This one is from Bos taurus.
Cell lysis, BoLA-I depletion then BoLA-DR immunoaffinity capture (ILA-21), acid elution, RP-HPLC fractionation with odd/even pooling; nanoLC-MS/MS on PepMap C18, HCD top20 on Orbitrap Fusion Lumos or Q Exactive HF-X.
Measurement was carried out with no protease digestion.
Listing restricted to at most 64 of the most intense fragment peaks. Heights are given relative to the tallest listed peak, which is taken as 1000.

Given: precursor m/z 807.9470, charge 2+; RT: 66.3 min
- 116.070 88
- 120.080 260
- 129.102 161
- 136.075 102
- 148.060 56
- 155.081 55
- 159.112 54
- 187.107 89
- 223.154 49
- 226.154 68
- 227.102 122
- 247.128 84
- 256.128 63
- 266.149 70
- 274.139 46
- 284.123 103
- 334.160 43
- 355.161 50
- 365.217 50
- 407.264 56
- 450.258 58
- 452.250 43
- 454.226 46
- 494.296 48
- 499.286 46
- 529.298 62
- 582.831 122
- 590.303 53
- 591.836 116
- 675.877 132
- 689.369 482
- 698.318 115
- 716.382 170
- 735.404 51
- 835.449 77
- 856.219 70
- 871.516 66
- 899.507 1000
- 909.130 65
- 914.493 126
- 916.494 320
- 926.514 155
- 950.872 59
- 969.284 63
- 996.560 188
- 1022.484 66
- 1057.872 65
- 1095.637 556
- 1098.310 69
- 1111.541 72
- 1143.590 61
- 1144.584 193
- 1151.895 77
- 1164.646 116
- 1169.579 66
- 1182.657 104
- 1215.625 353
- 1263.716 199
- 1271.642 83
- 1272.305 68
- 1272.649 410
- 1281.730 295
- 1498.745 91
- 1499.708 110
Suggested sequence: SRAQFVPLPVSVSVE (confidence 99%)
Modified residues: none; Formula: C73H119N19O22; Mass error: +1.1 ppm; Explained intensity: 55%; Organism: Bos taurus; Order taken from the database: S1-F5, P7-L8
Marked peaks:
120.080 → imm F
148.060 → y1
159.112 → internal-VS-CO
187.107 → internal-VS
247.128 → y2
256.128 → internal-SVS-H2O
274.139 → internal-SVS
334.160 → y3
407.264 → internal-VPLP
450.258 → b8++
494.296 → internal-PLPVS
582.831 → b11-H2O++
590.303 → b5
591.836 → b11++
675.877 → b13-H2O++
689.369 → b6
716.382 → y7
871.516 → a8
899.507 → b8
926.514 → y9
996.560 → b9
1095.637 → b10
1164.646 → b11-H2O
1182.657 → b11
1263.716 → b12-H2O
1281.730 → b12